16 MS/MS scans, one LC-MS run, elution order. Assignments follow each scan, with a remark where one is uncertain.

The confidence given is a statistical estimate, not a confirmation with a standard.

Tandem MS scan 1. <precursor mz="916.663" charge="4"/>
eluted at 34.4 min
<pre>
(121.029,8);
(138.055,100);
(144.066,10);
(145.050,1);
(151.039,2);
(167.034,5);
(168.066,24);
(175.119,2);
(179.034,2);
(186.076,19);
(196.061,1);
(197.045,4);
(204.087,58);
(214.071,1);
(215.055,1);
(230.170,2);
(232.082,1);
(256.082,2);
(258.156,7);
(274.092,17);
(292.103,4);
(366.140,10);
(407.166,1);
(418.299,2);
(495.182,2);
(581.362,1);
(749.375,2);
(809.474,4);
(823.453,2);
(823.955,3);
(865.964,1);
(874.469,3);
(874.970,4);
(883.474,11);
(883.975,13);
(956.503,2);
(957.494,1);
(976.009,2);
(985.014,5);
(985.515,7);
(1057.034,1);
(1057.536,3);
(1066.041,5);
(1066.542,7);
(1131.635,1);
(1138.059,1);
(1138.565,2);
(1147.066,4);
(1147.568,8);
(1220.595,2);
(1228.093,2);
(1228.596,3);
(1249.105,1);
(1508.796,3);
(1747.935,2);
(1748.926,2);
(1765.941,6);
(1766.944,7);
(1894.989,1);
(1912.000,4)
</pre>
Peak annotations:
oxonium HexNAc fragment	138.055
oxonium HexNAc fragment	144.066
oxonium HexNAc-2H2O	168.066
y1	175.119
oxonium HexNAc-H2O	186.076
oxonium HexNAc	204.087
y2-18	258.156
oxonium NeuAc-H2O	274.092
oxonium NeuAc	292.103
oxonium HexHexNAc	366.140
b1	418.299
b2	581.362
b4	809.474
Y1(2+)	883.474
Y1(2+) M+1	883.975
Y1+Fuc(2+)	956.503
Y2(2+)	985.014
Y2(2+) M+1	985.515
Y3(2+)	1066.041
Y3(2+) M+1	1066.542
Y4(2+)	1147.066
Y4(2+) M+1	1147.568
Y5(2+)	1228.093
Y5(2+) M+1	1228.596
Y1	1765.941
Y1 M+1	1766.944
Y1+Fuc	1912.000
Hits:
1) (tmtpro)-LYLDHNN(HexNAc5Hex4Fuc1NeuAc1)LTR (strong)

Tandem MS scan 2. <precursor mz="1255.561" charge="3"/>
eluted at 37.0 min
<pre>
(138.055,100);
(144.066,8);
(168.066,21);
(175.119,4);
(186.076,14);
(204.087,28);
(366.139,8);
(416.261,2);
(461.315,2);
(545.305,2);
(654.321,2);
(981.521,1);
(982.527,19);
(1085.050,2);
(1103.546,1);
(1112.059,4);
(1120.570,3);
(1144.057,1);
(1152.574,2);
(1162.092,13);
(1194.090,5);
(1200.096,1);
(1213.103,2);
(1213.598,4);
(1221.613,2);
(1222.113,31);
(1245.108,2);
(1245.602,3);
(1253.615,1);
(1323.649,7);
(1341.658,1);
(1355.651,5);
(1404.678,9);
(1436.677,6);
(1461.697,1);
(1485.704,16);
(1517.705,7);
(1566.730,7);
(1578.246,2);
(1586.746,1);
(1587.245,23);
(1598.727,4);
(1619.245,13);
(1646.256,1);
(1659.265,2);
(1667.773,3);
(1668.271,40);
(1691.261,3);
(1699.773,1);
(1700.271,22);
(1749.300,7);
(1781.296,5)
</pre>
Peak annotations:
oxonium HexNAc fragment	138.055
oxonium HexNAc fragment	144.066
oxonium HexNAc-2H2O	168.066
y1	175.119
oxonium HexNAc-H2O	186.076
oxonium HexNAc	204.087
oxonium HexHexNAc	366.139
y3	416.261
b1	461.315
y4	545.305
b6	982.527
Y0(2+)	1152.574
b8	1213.598
Y2(2+)	1355.651
Y3(2+)	1436.677
Y4(2+)	1517.705
Y5(2+)	1598.727
Hits:
1) (tmtpro)-RGTFTDC(cam)ALAN(HexNAc4Hex4)M(ox)TEQIR (strong)

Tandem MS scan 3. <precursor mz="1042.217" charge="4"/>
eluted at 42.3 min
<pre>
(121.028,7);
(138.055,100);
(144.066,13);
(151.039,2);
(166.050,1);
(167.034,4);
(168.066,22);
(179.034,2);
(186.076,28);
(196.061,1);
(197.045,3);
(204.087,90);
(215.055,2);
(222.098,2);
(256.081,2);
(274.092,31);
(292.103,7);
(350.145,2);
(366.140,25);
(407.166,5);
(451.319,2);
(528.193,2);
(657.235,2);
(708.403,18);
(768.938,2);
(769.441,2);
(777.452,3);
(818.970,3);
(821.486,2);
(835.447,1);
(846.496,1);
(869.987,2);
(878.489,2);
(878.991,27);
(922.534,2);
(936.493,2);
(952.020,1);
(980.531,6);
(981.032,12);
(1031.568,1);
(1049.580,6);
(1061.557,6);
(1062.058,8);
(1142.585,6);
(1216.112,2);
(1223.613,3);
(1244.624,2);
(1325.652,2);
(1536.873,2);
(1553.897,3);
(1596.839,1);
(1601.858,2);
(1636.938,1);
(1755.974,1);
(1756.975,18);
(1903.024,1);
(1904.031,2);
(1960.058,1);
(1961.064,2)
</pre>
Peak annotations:
oxonium HexNAc fragment	138.055
oxonium HexNAc fragment	144.066
oxonium HexNAc-2H2O	168.066
oxonium HexNAc-H2O	186.076
oxonium HexNAc	204.087
oxonium NeuAc-H2O	274.092
oxonium NeuAc	292.103
oxonium HexHexNAc	366.140
y1	451.319
oxonium Hex2HexNAc	528.193
oxonium HexHexNAcNeuAc	657.235
y3	708.403
Y0(2+)	777.452
y4	821.486
b6	846.496
Y1(2+)	878.991
y5	922.534
Y1+Fuc(2+)	952.020
Y2(2+)	980.531
Y2(2+) M+1	981.032
Y3(2+)	1061.557
Y3(2+) M+1	1062.058
Y4(2+)	1142.585
Y5(2+)	1223.613
Y0	1553.897
Y1	1756.975
Y1+Fuc	1903.024
Y1+Fuc M+1	1904.031
Y2	1960.058
Y2 M+1	1961.064
Hits:
1) (tmtpro)-GGNVTLPC(cam)K(tmtpro) with an N-glycan of about 2612 Da, composition not settled (strong)

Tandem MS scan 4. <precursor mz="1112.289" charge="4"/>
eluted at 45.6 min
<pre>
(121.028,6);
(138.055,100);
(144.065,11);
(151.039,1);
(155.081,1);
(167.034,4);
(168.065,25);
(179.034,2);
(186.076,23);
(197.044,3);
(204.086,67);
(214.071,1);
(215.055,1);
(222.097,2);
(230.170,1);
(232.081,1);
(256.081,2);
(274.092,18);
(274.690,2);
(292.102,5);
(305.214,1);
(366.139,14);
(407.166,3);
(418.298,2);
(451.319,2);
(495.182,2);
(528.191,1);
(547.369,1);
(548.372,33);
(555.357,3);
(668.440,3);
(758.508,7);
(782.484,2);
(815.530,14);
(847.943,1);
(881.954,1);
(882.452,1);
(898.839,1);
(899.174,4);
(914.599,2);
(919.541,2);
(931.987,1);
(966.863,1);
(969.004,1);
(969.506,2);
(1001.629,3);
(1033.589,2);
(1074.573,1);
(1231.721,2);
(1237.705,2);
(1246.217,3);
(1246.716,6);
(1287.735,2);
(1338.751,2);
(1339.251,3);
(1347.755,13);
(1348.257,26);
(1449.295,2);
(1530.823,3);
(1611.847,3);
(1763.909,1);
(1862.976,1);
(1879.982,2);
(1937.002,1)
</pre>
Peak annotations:
oxonium HexNAc fragment	138.055
oxonium HexNAc fragment	144.065
internal-GP	155.081
oxonium HexNAc-2H2O	168.065
oxonium HexNAc-H2O	186.076
oxonium HexNAc	204.086
oxonium NeuAc-H2O	274.092
y2(2+)	274.690
oxonium NeuAc	292.102
cleaved tag	305.214
oxonium HexHexNAc	366.139
b1	418.298
y1	451.319
oxonium Hex2HexNAc	528.191
y2	548.372
b2	555.357
b3	668.440
y4	758.508
b4	782.484
y5	815.530
Y1(3+)	898.839
Y1(3+) M+1	899.174
y6	914.599
b5	919.541
y7	1001.629
b6	1033.589
Y4(3+)	1074.573
y9	1231.721
Y0(2+)	1246.217
Y0(2+) M+1	1246.716
Y1(2+)	1347.755
Y1(2+) M+1	1348.257
Y2(2+)	1449.295
Hits:
1) (tmtpro)-LHINHNN(HexNAc5Hex4NeuAc1)LTESVGPLPK(tmtpro) (strong)

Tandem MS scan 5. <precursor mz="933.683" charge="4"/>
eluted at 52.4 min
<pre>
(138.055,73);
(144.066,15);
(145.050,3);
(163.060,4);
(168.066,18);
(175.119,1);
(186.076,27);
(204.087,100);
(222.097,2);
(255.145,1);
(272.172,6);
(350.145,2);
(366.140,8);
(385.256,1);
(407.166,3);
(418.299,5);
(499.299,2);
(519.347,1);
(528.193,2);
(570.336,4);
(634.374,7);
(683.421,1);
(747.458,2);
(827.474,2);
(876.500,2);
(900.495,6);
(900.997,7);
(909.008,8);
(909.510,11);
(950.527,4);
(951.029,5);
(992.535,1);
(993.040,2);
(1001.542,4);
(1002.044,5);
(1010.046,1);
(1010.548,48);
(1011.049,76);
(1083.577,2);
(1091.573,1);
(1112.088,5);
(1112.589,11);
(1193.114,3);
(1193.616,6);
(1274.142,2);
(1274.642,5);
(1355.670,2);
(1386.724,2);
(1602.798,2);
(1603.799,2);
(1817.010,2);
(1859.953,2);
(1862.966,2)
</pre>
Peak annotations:
oxonium HexNAc fragment	138.055
oxonium HexNAc fragment	144.066
oxonium HexNAc-2H2O	168.066
y1	175.119
oxonium HexNAc-H2O	186.076
oxonium HexNAc	204.087
y2-17	255.145
y2	272.172
oxonium HexHexNAc	366.140
y3	385.256
b1	418.299
y4	499.299
b2	519.347
oxonium Hex2HexNAc	528.193
y5	570.336
b3	634.374
y6	683.421
b4	747.458
y8	827.474
b5	876.500
Y0(2+)	909.008
Y0(2+) M+1	909.510
Y1(2+)	1010.548
Y1(2+) M+1	1011.049
Y1+Fuc(2+)	1083.577
Y2(2+)	1112.088
Y2(2+) M+1	1112.589
Y3(2+)	1193.114
Y3(2+) M+1	1193.616
Y4(2+)	1274.142
Y4(2+) M+1	1274.642
Y0	1817.010
Hits:
1) (tmtpro)-ITDIENGSLANIPR carrying about 1915 Da of N-glycan of unsettled composition (strong)

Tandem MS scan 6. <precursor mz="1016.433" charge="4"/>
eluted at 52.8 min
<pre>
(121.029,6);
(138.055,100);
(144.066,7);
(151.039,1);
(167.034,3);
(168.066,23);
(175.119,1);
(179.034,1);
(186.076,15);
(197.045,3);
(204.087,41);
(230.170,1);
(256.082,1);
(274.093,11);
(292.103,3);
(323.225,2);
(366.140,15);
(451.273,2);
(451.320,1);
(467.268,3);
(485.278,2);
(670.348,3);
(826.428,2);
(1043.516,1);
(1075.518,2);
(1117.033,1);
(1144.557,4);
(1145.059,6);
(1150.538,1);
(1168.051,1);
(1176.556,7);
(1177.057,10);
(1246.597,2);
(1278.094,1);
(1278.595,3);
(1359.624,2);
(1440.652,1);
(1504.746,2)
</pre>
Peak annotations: nothing assigned
Hits: unassigned

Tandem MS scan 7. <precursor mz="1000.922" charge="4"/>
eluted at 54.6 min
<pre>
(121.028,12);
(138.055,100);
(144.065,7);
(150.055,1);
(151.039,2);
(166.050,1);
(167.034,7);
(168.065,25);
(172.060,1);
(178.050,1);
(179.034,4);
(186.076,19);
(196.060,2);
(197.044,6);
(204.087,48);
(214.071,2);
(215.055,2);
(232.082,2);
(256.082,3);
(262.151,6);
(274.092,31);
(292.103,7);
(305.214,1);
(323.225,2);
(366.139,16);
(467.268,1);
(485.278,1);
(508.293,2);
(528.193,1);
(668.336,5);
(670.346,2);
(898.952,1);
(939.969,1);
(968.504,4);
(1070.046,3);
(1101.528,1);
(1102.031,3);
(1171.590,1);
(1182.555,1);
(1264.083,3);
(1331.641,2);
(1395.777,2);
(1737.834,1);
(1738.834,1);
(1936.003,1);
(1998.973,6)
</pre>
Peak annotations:
oxonium HexNAc fragment	138.055
oxonium HexNAc fragment	144.065
oxonium HexNAc-2H2O	168.065
oxonium HexNAc-H2O	186.076
oxonium HexNAc	204.087
y2	262.151
oxonium NeuAc-H2O	274.092
oxonium NeuAc	292.103
cleaved tag	305.214
oxonium HexHexNAc	366.139
oxonium Hex2HexNAc	528.193
y6	668.336
y10	1101.528
Y3(2+)	1182.555
Y1	1998.973
Hits:
1) (tmtpro)-FEN(HexNAc4Hex5NeuAc2)QTGFPPPDSR (strong)

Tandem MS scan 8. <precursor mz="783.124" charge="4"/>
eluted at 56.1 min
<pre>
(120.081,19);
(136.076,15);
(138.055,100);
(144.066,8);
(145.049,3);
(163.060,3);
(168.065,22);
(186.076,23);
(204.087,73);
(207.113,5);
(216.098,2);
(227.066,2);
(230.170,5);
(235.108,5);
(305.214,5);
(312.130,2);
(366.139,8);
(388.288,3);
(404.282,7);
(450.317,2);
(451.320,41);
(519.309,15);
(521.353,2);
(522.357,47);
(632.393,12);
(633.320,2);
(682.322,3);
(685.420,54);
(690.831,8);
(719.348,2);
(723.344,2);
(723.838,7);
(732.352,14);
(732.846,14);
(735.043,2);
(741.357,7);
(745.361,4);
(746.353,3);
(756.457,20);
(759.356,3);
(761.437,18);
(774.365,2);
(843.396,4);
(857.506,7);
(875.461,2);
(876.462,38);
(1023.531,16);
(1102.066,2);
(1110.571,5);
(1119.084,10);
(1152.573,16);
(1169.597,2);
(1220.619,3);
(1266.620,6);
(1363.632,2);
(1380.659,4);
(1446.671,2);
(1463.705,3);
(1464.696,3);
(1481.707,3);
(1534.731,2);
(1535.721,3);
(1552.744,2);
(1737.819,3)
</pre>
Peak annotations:
imm(F)	120.081
imm(Y)	136.076
oxonium HexNAc fragment	138.055
oxonium HexNAc fragment	144.066
oxonium HexNAc-2H2O	168.065
oxonium HexNAc-H2O	186.076
oxonium HexNAc	204.087
internal-AY-28	207.113
internal-NT	216.098
internal-AY	235.108
cleaved tag	305.214
oxonium HexHexNAc	366.139
b1	404.282
y1	451.320
b2	519.309
y2	522.357
b3	632.393
y3	685.420
y4	756.457
b4	761.437
y5	857.506
b5	876.462
b6	1023.531
Y0(2+)	1119.084
b7	1152.573
Y1(2+)	1220.619
b8	1266.620
b9-17	1363.632
b9	1380.659
b10-18	1463.705
b10-18 M+1	1464.696
b10	1481.707
b11-18	1534.731
b11-17	1535.721
b11	1552.744
Hits:
1) (tmtpro)-VDLEDFEN(HexNAc2Hex3)NTAYAK(tmtpro) (strong)

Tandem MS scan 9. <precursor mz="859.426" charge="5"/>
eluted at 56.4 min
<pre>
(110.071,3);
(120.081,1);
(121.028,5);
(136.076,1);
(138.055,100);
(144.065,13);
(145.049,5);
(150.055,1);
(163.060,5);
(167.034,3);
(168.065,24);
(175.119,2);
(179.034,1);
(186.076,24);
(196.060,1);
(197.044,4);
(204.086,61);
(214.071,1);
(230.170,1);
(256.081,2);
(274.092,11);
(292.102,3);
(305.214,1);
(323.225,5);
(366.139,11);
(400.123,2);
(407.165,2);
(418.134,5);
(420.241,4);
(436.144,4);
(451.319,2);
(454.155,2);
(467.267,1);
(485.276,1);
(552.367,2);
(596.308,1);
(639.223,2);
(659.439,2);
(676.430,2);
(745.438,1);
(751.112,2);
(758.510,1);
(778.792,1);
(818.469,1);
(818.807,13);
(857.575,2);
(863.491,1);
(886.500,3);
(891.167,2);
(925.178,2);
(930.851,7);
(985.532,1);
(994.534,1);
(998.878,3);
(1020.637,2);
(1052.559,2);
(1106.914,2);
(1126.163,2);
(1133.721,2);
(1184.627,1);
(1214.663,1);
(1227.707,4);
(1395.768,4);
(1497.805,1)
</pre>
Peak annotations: nothing assigned
Hits: unidentified

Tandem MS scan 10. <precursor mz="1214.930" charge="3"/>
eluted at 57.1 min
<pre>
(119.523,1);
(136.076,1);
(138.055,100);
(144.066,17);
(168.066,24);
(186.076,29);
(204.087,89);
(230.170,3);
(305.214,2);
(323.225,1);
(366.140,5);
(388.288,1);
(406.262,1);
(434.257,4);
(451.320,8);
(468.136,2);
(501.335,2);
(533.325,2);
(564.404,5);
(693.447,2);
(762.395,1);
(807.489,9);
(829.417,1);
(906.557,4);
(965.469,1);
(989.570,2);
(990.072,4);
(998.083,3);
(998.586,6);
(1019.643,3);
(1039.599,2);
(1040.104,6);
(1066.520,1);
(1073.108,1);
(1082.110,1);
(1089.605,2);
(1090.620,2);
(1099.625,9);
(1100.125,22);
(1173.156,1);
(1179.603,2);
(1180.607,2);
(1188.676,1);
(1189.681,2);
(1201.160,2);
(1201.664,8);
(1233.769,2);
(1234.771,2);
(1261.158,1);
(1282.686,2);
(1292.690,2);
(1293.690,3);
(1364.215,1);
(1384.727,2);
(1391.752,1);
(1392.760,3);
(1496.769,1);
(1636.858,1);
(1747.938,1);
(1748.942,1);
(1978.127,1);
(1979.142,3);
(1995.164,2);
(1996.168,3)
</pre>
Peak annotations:
oxonium HexNAc fragment	138.055
oxonium HexNAc fragment	144.066
oxonium HexNAc-2H2O	168.066
oxonium HexNAc-H2O	186.076
oxonium HexNAc	204.087
cleaved tag	305.214
oxonium HexHexNAc	366.140
a1	406.262
b1	434.257
y1	451.320
b2	533.325
y2	564.404
y3	693.447
b4	762.395
y4	807.489
y5	906.557
Y0(2+)	998.083
Y0(2+) M+1	998.586
y6	1019.643
b7	1089.605
Y1(2+)	1099.625
Y1(2+) M+1	1100.125
b8	1188.676
Y2(2+)	1201.160
y8	1233.769
y8 M+1	1234.771
Y0	1995.164
Y0 M+1	1996.168
Hits:
1) (tmtpro)-EVNDTLLVNELK(tmtpro), glycosylated (about 1648 Da of glycan, composition uncertain) (strong)

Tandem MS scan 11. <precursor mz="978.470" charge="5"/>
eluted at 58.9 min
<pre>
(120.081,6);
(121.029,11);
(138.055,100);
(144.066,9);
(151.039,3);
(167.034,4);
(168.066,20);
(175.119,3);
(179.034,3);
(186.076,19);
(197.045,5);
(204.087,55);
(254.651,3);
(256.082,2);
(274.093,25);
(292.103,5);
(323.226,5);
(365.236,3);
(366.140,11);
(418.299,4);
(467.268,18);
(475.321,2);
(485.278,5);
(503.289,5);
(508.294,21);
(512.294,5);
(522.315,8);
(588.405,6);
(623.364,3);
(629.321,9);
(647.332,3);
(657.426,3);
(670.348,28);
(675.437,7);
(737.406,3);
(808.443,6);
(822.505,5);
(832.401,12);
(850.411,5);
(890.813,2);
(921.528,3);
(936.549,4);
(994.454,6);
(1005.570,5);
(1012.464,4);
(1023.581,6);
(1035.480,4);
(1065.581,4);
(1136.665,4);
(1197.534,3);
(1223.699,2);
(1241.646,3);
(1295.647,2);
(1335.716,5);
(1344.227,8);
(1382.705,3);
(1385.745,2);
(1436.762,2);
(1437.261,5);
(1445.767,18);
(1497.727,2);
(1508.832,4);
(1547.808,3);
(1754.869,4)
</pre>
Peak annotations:
imm(F)	120.081
oxonium HexNAc fragment	138.055
oxonium HexNAc fragment	144.066
oxonium HexNAc-2H2O	168.066
y1	175.119
oxonium HexNAc-H2O	186.076
oxonium HexNAc	204.087
oxonium HexHexNAc	366.140
b1	418.299
b2	475.321
y4	522.315
b3	588.405
y5	623.364
b4-18	657.426
b4	675.437
y6	737.406
y7	808.443
b5	822.505
y8	921.528
b6	936.549
b7-18	1005.570
b7	1023.581
y10	1065.581
b8	1136.665
b9	1223.699
Y0(2+)	1344.227
Y1(2+)	1445.767
b12	1508.832
Hits:
1) (tmtpro)-LGLSFNSISAVDNGSLANTPHLR, glycosylated (about 2200 Da of glycan, composition uncertain), taking the precursor as the M+1 isotope peak (strong)

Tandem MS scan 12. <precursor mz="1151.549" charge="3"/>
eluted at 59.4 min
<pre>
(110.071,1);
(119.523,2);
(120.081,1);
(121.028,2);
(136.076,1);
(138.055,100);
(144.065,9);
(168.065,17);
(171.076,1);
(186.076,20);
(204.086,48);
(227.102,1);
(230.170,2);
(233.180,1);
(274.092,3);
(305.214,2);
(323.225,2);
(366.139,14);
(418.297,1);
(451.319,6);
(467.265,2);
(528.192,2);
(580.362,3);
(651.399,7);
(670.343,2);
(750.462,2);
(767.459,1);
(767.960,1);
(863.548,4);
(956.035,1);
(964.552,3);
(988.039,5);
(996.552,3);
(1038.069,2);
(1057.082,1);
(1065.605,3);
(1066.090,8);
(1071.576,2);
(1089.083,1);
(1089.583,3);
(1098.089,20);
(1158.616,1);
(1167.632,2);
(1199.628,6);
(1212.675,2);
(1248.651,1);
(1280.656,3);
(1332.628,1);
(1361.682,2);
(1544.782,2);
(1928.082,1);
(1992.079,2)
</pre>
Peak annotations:
imm(F)	120.081
oxonium HexNAc fragment	138.055
oxonium HexNAc fragment	144.065
oxonium HexNAc-2H2O	168.065
oxonium HexNAc-H2O	186.076
oxonium HexNAc	204.086
cleaved tag	305.214
oxonium HexHexNAc	366.139
y1	451.319
oxonium Hex2HexNAc	528.192
y2	580.362
y3	651.399
y4	750.462
y5	863.548
Y0(2+)	996.552
y7	1065.605
Y1(2+)	1098.089
Y2(2+)	1199.628
y8	1212.675
Y3(2+)	1280.656
Y4(2+)	1361.682
Y0	1992.079
Hits:
1) (tmtpro)-N(HexNAc4Hex4)M(ox)TLFSDLVAEK(tmtpro) (strong)

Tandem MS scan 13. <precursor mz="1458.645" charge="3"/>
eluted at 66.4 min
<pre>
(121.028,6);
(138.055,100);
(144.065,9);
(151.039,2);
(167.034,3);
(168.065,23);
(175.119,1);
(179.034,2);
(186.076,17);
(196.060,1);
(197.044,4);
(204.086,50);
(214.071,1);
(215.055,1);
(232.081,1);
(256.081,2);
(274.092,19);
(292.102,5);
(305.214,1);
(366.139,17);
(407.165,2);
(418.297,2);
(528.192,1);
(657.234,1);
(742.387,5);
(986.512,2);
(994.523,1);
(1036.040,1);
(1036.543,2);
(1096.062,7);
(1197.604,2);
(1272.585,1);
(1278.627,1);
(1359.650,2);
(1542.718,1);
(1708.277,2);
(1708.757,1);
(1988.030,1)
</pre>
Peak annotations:
oxonium HexNAc fragment	138.055
oxonium HexNAc fragment	144.065
oxonium HexNAc-2H2O	168.065
y1	175.119
oxonium HexNAc-H2O	186.076
oxonium HexNAc	204.086
cleaved tag	305.214
oxonium HexHexNAc	366.139
b1	418.297
oxonium Hex2HexNAc	528.192
y5	742.387
Y0(2+)	994.523
Y1(2+)	1096.062
Y2(2+)	1197.604
y10	1272.585
Y3(2+)	1278.627
Y4(2+)	1359.650
Y0	1988.030
Hits:
1) (tmtpro)-LANLTQGEDQYYLR carrying about 2385 Da of N-glycan of unsettled composition, taking the precursor as the M+1 isotope peak (strong)

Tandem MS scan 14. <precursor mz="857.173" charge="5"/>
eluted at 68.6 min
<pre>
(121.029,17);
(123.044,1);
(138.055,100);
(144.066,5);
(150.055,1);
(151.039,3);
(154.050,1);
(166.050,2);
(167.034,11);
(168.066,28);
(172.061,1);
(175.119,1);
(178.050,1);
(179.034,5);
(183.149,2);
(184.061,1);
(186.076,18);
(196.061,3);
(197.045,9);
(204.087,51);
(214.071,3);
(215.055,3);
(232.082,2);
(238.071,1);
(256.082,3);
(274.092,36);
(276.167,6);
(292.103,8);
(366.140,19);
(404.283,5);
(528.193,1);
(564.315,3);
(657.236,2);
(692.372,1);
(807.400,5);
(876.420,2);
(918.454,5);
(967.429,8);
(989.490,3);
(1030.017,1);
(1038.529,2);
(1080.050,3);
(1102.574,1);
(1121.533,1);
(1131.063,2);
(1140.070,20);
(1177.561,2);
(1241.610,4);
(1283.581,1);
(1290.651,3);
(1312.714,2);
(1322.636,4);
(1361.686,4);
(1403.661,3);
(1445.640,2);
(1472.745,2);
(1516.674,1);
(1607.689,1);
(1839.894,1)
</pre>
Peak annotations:
oxonium HexNAc fragment	138.055
oxonium HexNAc fragment	144.066
oxonium HexNAc-2H2O	168.066
y1	175.119
oxonium HexNAc-H2O	186.076
oxonium HexNAc	204.087
oxonium NeuAc-H2O	274.092
y2	276.167
oxonium NeuAc	292.103
oxonium HexHexNAc	366.140
b1	404.283
oxonium Hex2HexNAc	528.193
b2	564.315
oxonium HexHexNAcNeuAc	657.236
b3	692.372
b4	807.400
b5	967.429
Y0(2+)	1038.529
Y1(2+)	1140.070
b7	1177.561
Y2(2+)	1241.610
b8	1290.651
Y3(2+)	1322.636
b9	1361.686
Y4(2+)	1403.661
Hits:
1) (tmtpro)-VC(cam)QDC(cam)PLLAPLN(HexNAc4Hex5NeuAc2)DTR at M+1 (strong)

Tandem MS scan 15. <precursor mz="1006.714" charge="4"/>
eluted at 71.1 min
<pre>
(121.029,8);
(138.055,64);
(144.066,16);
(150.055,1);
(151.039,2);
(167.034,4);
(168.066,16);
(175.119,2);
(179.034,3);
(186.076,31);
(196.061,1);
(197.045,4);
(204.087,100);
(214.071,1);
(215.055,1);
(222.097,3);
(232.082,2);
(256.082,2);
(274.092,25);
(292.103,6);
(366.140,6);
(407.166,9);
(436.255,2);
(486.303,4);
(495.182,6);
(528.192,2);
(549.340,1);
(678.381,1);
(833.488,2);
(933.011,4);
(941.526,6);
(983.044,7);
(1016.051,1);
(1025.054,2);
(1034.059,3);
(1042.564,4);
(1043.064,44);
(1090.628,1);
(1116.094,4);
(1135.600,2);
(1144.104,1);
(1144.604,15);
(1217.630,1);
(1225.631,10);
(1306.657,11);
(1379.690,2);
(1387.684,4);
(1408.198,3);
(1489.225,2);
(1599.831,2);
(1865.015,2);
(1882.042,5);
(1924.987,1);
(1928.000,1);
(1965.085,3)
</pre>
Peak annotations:
oxonium HexNAc fragment	138.055
oxonium HexNAc fragment	144.066
oxonium HexNAc-2H2O	168.066
y1	175.119
oxonium HexNAc-H2O	186.076
oxonium HexNAc	204.087
oxonium NeuAc-H2O	274.092
oxonium NeuAc	292.103
oxonium HexHexNAc	366.140
b1	436.255
y4	486.303
oxonium Hex2HexNAc	528.192
b2	549.340
b3	678.381
y7	833.488
Y0(2+)	941.526
Y1(2+)	1043.064
y10	1090.628
Y1+Fuc(2+)	1116.094
Y2(2+)	1144.604
Y2+Fuc(2+)	1217.630
Y3(2+)	1225.631
Y4(2+)	1306.657
Y5(2+)	1387.684
Y0	1882.042
Hits:
1) (tmtpro)-MIEN(HexNAc6Hex3Fuc1NeuAc1)GSLSFLPTLR (strong)

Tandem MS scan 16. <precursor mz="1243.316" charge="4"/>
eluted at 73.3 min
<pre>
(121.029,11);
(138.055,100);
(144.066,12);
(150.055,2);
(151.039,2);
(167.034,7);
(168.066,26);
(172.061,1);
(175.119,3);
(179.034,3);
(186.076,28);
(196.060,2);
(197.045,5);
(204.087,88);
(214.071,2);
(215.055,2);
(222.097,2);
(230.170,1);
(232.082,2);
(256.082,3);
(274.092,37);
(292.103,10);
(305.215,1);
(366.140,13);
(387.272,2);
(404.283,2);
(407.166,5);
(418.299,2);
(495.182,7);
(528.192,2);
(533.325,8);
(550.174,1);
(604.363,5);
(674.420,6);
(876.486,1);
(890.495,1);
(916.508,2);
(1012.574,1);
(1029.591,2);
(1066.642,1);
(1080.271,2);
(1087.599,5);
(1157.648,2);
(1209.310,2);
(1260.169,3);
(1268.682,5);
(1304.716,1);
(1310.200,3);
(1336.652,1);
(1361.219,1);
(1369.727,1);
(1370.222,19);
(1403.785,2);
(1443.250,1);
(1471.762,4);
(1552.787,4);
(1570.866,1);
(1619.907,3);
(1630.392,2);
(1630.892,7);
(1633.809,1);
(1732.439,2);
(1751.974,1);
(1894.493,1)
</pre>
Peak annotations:
oxonium HexNAc fragment	138.055
oxonium HexNAc fragment	144.066
oxonium HexNAc-2H2O	168.066
y1	175.119
oxonium HexNAc-H2O	186.076
oxonium HexNAc	204.087
oxonium NeuAc-H2O	274.092
oxonium NeuAc	292.103
cleaved tag	305.215
oxonium HexHexNAc	366.140
y3	387.272
b1	418.299
oxonium Hex2HexNAc	528.192
b2	533.325
b3	604.363
y6	674.420
y8	890.495
b6	916.508
b7	1029.591
b8	1157.648
Y0(2+)	1268.682
b9	1304.716
Y1(2+)	1370.222
b10	1403.785
Y1+Fuc(2+)	1443.250
Y2(2+)	1471.762
Y3(2+)	1552.787
Y4(2+)	1633.809
Hits:
1) (tmtpro)-LDAPTNLQFVNETDSTVLVR plus an N-glycan near 2434 Da; its composition is open (strong)

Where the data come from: The specimen is from Homo sapiens. Glycoproteomic profiling of human aortic valve leaflets to study extracellular matrix and proteoglycan (hyalectan) remodeling in calcific aortic valve disease. Control valves from transplant donors were compared with noncalcified and calcified regions of diseased valves, multiplexed by TMTpro labelling with a pooled reference channel. Sample details: material: aortic valve leaflet; extract: guanidine HCl extract, glycopeptide enriched (HILIC-Z); multiplexed groups: control valve, noncalcified and calcified regions of diseased valve, pooled reference. Digest: trypsin. Recorded with HCD fragmentation (instrument: Orbitrap Ascend).